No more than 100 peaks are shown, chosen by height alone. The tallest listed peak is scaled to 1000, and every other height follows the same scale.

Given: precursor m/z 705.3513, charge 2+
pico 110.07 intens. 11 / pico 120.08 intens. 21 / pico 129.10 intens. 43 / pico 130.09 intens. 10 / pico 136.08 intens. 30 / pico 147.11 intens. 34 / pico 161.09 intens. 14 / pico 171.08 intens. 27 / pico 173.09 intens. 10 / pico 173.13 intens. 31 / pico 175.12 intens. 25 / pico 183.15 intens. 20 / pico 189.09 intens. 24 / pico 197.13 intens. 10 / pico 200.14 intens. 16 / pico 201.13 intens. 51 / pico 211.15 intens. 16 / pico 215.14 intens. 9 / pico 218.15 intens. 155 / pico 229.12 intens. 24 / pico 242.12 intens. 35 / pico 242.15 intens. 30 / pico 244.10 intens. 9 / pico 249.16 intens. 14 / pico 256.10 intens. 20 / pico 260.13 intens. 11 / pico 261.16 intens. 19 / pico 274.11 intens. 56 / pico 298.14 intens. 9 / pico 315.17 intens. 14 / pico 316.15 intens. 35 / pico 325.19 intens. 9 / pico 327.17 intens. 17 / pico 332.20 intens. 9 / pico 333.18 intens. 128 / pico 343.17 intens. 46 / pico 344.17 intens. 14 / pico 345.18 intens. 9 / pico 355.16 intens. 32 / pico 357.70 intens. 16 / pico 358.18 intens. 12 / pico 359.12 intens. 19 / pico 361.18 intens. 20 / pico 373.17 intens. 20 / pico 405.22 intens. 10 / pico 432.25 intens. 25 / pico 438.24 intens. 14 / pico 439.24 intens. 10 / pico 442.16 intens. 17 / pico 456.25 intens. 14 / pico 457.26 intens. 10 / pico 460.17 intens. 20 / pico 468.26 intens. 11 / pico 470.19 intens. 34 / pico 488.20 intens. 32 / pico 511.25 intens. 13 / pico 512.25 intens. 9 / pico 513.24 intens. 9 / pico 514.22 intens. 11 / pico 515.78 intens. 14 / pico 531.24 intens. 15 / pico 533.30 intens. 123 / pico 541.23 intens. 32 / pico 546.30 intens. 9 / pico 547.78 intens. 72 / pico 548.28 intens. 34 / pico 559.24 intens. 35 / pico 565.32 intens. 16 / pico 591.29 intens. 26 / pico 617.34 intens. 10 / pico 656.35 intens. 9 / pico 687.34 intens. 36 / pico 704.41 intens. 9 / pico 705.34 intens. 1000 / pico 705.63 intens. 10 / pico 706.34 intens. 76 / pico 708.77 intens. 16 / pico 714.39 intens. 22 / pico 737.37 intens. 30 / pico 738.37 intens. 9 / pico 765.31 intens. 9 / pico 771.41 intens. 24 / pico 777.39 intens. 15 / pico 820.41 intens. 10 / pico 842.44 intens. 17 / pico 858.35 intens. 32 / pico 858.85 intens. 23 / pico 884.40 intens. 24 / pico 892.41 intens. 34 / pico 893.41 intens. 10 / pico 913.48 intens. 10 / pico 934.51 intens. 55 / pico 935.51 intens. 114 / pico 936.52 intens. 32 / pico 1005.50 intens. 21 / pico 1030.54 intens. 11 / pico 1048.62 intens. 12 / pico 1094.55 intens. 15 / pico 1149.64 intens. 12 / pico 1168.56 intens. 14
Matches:
1) DLSPLM[Oxidation]GN[Deamidated]GVAYR (0.85)
Formula: C60H96N16O21S
Calculated monoisotopic mass: 1408.6657 Da
Matched intensity: 41%
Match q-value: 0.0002
Protein: Adenine phosphoribosyltransferase (apt, A0ABM9V232)
Protein's organism: Leuconostoc gasicomitatum
Residues the ladder does not order: D1-L2, P4-L5, G7-N8, G9-Y12
Fragment matches: y1 175.12, y5 565.32, y7 737.37, y8 884.40, y10 1094.55, y10 2+ 547.78, y11 2+ 591.29, b2 229.12, b3 316.15, y8-CH4SO 820.41, y10-CH4SO 1030.54, y10-CH4SO 2+ 515.78, b3-H2O 298.14, a2 201.13, parent 2+ 705.34, immonium Y 136.08, y10 2+ isotope 548.28, y7 isotope 738.37

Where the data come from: Sample conditions: material: bacterial cells; medium: meat simulation medium; time: exponential growth phase. Peptides were generated by digestion with trypsin. Mass spectrometer Q Exactive HF-X, fragmentation HCD.